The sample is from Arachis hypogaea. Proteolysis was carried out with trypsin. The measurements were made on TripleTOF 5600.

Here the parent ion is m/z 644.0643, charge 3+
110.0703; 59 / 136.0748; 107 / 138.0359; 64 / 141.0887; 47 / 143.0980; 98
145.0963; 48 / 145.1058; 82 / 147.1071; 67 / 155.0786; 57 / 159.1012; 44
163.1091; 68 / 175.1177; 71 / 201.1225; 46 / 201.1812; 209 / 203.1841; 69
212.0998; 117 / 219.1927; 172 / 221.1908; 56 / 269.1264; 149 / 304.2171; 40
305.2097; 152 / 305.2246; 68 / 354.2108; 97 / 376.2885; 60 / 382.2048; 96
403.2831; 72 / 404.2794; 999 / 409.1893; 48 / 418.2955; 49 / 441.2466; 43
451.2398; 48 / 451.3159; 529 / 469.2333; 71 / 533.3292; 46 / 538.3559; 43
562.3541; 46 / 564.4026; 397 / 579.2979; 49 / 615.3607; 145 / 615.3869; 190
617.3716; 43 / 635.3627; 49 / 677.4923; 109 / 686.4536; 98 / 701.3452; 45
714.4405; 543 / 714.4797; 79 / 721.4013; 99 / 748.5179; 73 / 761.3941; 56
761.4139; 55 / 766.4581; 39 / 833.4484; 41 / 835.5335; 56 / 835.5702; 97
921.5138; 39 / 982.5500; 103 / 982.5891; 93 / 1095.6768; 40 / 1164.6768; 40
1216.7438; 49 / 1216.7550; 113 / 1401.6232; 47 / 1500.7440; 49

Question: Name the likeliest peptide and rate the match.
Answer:
1) (itraq8)-VPNVPGGGLSALLK(itraq8) (confident)

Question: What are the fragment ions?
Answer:
201.12,internal LS
305.21,cleaved tag
376.29,a1
382.20,internal PGGGL
404.28,b1
451.32,y1
564.40,y2
615.39,b3
677.49,y3
714.44,b4
748.52,y4
835.57,y5
982.55,b8
1164.68,b10-H2O
1216.76,y10

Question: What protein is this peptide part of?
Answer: Cupin type-1 domain-containing protein (Ahy_A02g005614, A0A445E7C6), residues 111 to 124 (shared; other genes: 2).

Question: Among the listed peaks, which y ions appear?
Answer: y1, y2, y3, y4, y5 and y10.